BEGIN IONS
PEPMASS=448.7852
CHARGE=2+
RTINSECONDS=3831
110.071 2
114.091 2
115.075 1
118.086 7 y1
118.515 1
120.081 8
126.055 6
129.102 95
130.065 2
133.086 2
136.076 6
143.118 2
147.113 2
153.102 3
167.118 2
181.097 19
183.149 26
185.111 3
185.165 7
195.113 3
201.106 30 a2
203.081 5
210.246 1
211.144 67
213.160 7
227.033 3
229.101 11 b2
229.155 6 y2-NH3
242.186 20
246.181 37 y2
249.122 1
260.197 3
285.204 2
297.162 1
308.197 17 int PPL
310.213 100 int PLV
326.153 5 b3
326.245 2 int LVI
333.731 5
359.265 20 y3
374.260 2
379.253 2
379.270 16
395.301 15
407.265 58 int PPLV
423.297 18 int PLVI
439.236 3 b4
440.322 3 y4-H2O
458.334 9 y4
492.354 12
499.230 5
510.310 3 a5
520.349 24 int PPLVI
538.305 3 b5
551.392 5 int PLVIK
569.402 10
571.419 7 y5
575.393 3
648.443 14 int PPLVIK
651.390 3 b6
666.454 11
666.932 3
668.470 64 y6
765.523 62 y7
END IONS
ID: MPPLVIKV (99%)
Mods: none
Chemical formula: C43H77N9O9S
Theoretical neutral mass: 895.5565 Da
Mass error: -0.7 ppm
Explained intensity: 57%
Bonds covered: 7 of 7
Protein: Myoferlin (MYOF, Q9NZM1)
Precursor neutral mass: 895.556 Da
Stretches of unproven order: none

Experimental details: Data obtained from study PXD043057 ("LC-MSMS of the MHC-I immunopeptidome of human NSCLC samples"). The sample under study is from Homo sapiens. Was there a digestion step? No, the peptides were measured without protease treatment. The instrument was orbitrap.